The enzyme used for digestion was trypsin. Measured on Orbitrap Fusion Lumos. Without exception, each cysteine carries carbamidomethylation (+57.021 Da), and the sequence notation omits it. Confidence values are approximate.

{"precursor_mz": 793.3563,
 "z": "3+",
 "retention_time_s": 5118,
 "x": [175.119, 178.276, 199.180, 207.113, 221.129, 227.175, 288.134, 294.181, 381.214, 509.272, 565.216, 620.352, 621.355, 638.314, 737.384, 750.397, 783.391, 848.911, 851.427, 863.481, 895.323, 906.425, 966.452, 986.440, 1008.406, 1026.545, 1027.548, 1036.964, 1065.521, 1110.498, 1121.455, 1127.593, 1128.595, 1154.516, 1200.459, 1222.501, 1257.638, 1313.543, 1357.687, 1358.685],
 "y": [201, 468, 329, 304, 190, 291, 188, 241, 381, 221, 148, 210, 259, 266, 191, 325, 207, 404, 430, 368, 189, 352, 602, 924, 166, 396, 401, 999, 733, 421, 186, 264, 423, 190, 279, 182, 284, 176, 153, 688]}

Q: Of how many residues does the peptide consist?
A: The peptide has 20 residues.

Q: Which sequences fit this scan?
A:
* ASFTCDMCRAIVDNVEQSFK [99%]

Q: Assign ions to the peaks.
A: [(288.134, "b3-H2O"), (294.181, "y2"), (381.214, "y3"), (509.272, "y4"), (565.216, "b9(2+)"), (638.314, "y5"), (737.384, "y6"), (783.391, "y13(2+)"), (848.911, "y14(2+)"), (851.427, "y7"), (906.425, "y15(2+)"), (966.452, "y8"), (986.440, "y16(2+)"), (1036.964, "y17(2+)"), (1065.521, "y9"), (1110.498, "y18(2+)"), (1200.459, "b10"), (1313.543, "b11")]

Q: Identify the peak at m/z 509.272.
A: mz=509.272; ion=y4; description=the last 4 residues (QSFK), charge 1+

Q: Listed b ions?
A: b9, b10 and b11.

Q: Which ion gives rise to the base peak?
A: m/z 1036.964 is assigned as y17(2+), that is, the last 17 residues (TCDMCRAIVDNVEQSFK), charge 2+.